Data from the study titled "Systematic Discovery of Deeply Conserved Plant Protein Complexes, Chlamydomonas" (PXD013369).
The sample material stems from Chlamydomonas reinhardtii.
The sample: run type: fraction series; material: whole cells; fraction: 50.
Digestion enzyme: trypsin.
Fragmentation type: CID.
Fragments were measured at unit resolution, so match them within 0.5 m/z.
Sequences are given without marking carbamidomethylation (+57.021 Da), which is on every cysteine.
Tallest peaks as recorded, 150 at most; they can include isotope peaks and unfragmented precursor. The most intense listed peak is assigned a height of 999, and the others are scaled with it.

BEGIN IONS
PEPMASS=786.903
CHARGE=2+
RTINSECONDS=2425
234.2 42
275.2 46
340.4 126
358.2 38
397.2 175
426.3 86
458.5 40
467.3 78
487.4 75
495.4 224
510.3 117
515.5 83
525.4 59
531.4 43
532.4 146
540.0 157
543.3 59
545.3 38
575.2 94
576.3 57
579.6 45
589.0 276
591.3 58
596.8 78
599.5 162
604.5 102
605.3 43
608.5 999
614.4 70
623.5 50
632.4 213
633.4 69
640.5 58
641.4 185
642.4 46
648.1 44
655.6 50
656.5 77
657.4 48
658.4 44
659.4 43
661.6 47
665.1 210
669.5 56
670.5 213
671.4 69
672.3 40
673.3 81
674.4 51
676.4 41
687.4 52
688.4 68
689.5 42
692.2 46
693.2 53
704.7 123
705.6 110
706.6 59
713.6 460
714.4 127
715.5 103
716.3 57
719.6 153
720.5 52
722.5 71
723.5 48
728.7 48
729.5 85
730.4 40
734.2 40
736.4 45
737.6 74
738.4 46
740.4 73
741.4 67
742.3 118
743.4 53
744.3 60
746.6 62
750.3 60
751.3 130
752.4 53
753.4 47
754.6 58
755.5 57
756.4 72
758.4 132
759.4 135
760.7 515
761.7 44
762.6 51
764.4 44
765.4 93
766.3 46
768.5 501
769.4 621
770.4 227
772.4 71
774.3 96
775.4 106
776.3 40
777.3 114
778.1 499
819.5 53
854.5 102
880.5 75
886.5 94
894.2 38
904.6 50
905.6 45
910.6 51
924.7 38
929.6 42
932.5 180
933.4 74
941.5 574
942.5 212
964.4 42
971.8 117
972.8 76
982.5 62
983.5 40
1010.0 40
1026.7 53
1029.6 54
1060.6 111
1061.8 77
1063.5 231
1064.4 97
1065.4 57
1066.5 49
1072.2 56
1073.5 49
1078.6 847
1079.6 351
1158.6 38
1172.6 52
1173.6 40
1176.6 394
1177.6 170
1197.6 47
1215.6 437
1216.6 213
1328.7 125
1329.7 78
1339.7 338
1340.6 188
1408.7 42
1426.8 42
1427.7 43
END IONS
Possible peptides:
1. FPIHHSNVMLYSK, confident
Modifications: none
Monoisotopic mass: 1571.7919 Da
Share of listed intensity explained: 53%
Backbone bonds with an ion: 12 of 12
Protein: KOW domain-containing protein (CHLRE_16g652550v5, A8J9D9)
Organism: Chlamydomonas reinhardtii
Peptide ends: one end was not made by the enzyme
Ion assignments:
608.5 y10^2+
1078.6 y9
941.5 y8
778.1 prec-H2O^2+
713.6 y12^2+
1215.6 y10
1176.6 b10
1079.6 y9 iso1
1339.7 b11
589.0 b10^2+
1063.5 b9
495.4 b4
632.4 b5
670.5 b11^2+
1216.6 y10 iso1
942.5 y8 iso1
665.1 y11^2+
1340.6 b11 iso1
641.4 y5
932.5 b8
397.2 y3
1177.6 b10 iso1
540.0 y9^2+
532.4 b9^2+
340.4 b3-H2O
1328.7 y11
510.3 y4
1060.6 y9-H2O
604.5 a5
854.5 y7
1064.4 b9 iso1
1329.7 y11 iso1
467.3 a4
1061.8 y9-H2O iso1
933.4 b8 iso1
740.4 y6
614.4 b5-H2O
633.4 b5 iso1
1197.6 y10-H2O
642.4 y5 iso1
1427.7 b12 iso1
1426.8 b12
234.2 y2
358.2 b3
1158.6 b10-H2O